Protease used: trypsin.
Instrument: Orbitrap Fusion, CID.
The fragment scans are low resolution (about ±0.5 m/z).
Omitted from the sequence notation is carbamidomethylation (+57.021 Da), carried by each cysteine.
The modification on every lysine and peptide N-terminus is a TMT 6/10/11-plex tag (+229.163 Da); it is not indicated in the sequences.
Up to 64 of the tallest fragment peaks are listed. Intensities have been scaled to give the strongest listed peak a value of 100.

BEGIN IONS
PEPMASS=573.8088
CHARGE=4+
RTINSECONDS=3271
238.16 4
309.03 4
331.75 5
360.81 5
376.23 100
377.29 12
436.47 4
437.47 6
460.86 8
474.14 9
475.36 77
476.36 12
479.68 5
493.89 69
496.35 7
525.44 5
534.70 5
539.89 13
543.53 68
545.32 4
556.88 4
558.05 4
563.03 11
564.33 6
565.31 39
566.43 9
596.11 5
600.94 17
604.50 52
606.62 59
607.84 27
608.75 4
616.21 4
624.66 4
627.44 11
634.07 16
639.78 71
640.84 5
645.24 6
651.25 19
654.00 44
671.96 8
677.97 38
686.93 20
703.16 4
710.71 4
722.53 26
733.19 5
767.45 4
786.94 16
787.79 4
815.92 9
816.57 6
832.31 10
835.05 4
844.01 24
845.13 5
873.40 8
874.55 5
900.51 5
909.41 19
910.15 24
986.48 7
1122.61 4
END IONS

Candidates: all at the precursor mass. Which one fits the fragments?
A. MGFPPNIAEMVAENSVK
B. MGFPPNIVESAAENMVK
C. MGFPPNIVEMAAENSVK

Option B: MGFPPNIVESAAENMVK. b and y ions matched: 11 for A, 16 for B and 14 for C.

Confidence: 99%
Fragment annotation: 376.23 [y1 +K], 475.36 [y2 +V], 238.16 [y2(2+)], 606.62 [y3 +M], 360.81 [y4(2+) +N], 460.86 [y6(2+) +AE], 496.35 [y7(2+) +A], 539.89 [y8(2+) +S], 604.50 [y9(2+) +E], 654.00 [y10(2+) +V], 767.45 [y12(2+) +NI], 815.92 [y13(2+) +P], 565.31 [b3 +MGF], 873.40 [b6 +PPN], 986.48 [b7 +I], 493.89 [b7(2+)], 543.53 [b8(2+) +V], 651.25 [b10(2+) +ES], 686.93 [b11(2+) +A], 722.53 [b12(2+) +A], 786.94 [b13(2+) +E], 844.01 [b14(2+) +N], 909.41 [b15(2+) +M], 832.31 [y5-NH3], 677.97 [b11-H2O(2+)], 835.05 [b14-H2O(2+)], 900.51 [b15-H2O(2+)], 377.29 [y1 M+1], 476.36 [y2 M+1], 566.43 [b3 M+1], 874.55 [b6 M+1]